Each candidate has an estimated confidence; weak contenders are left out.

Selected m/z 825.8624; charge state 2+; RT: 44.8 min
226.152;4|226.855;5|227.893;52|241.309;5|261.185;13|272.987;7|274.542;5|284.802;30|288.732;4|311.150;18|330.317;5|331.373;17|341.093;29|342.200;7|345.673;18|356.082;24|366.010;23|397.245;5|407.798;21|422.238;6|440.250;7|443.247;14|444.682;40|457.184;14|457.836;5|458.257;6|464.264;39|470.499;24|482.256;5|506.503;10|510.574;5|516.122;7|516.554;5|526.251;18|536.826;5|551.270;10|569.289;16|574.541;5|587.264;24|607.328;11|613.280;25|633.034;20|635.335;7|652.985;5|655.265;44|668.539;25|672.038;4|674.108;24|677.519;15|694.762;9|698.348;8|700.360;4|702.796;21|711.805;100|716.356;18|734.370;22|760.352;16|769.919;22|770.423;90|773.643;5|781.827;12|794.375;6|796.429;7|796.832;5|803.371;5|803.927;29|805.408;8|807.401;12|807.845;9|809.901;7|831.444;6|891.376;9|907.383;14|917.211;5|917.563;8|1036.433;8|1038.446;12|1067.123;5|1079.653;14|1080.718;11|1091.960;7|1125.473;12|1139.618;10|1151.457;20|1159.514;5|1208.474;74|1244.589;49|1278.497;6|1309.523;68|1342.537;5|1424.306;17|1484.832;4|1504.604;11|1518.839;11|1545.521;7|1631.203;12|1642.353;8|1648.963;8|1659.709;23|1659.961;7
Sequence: DIITGDEM[Oxidation]FSDTYK
Chance of being right: 99%
Formula: C71H107N15O28S
Error: -1.7 ppm
Intensity explained: 30%
Bond coverage: 10 of 13
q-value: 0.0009
Source protein: Translationally-controlled tumor protein homolog (Tctp, Q75VN3)
Protein's organism: Bombyx mori
Assigned peaks:
m/z 526.251: y4
m/z 613.280: y5
m/z 760.352: y6
m/z 907.383: y7
m/z 1036.433: y8
m/z 1151.457: y9
m/z 1208.474: y10
m/z 1309.523: y11
m/z 655.265: y11++
m/z 711.805: y12++
m/z 342.200: b3
m/z 443.247: b4
m/z 891.376: b8
m/z 1038.446: b9
m/z 1125.473: b10
m/z 1504.604: b13
m/z 702.796: y12-H2O++
m/z 482.256: b5-H2O

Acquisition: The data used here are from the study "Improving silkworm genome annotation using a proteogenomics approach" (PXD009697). Organism: Bombyx mori. The protein sample was treated with trypsin for digestion. Instrument of acquisition: LTQ Orbitrap.